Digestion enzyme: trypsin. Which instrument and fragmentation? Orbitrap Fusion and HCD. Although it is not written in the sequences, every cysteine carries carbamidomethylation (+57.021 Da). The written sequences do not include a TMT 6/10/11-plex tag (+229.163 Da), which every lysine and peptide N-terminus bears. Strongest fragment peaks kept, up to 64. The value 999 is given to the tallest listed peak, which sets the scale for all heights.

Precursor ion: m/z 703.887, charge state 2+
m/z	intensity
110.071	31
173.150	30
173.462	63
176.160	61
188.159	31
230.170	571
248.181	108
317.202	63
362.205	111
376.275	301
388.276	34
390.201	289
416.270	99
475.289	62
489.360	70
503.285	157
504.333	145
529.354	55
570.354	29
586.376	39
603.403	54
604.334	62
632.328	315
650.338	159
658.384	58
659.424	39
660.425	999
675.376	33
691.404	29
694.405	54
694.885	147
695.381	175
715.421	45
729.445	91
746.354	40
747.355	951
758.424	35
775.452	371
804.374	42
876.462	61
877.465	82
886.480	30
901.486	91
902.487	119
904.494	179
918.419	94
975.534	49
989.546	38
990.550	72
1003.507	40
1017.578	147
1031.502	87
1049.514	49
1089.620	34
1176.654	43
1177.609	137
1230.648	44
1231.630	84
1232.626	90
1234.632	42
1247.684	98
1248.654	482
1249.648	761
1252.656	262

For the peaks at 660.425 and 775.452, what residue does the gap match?
The gap is 115.027, which matches asparagine (N) with deamidation, residue mass 115.027.

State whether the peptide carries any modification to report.
Yes. The peptide carries the following: deamidation on N4.

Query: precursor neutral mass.
M = (m/z − 1.00728) × 2 = 1405.759 Da.

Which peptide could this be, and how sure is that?
CLEN[+0.9840]GNLK, 99%

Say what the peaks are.
whole tag: 230.17
a1: 362.21
y1: 376.28
b1: 390.20
a2: 475.29
y2: 489.36
b2: 503.29
y3-NH3: 586.38
y3: 603.40
a3: 604.33
b3: 632.33
y4: 660.43
p-H2O++: 694.89
p-NH3++: 695.38
b4: 747.36
y5-NH3: 758.42
y5: 775.45
b5: 804.37
y6-H2O: 886.48
y6: 904.49
b6: 918.42
a7: 1003.51
y7: 1017.58
b7: 1031.50

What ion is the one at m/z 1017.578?
The ion observed at m/z 1017.578 is y7. It represents the last 7 residues (LENGNLK), charge 1+.

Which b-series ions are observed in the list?
b1, b2, b3, b4, b5, b6 and b7.

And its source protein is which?
Dehydrogenase/reductase SDR family member 7 (DHRS7, Q9Y394), residues 94 to 101.

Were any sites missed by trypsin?
Zero.